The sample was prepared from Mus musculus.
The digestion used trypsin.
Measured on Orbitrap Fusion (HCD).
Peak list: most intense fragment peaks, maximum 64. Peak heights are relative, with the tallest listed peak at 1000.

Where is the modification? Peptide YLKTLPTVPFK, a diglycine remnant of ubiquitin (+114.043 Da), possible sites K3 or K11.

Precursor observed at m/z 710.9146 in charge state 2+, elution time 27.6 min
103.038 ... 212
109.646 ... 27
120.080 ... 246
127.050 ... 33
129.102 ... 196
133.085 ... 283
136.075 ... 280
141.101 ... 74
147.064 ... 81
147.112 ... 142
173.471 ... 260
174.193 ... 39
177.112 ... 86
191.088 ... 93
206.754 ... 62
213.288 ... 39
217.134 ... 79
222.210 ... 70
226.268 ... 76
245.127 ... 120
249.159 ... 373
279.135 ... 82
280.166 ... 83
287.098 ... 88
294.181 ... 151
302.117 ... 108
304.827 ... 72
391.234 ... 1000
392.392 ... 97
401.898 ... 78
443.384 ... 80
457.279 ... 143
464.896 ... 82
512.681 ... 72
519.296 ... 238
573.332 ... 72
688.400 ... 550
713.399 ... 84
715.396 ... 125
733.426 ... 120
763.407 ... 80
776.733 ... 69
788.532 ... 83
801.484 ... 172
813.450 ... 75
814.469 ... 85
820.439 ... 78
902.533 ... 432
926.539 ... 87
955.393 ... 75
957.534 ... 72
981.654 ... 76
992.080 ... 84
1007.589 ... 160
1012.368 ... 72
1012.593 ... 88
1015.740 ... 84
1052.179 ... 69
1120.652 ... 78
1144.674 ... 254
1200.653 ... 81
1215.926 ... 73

The position is K3, as in YLK[GG]TLPTVPFK. K3 fits y3 at 391.234, y6 at 688.400 and y8 at 902.533; the alternative, K11, fails to.

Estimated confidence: high
Assigned peaks: 120.080 Imm-F | 129.102 y1-H2O | 136.075 Imm-Y | 147.112 y1 | 217.134 int(PF-CO) | 245.127 int(PF) | 249.159 a2 | 294.181 y2 | 391.234 y3 | 457.279 int(LK[GG]T) | 519.296 b3 | 573.332 y5-H2O | 688.400 y6 | 733.426 b5 | 801.484 y7 | 813.450 b6-NH3 | 902.533 y8 | 1012.593 b8-H2O | 1144.674 y9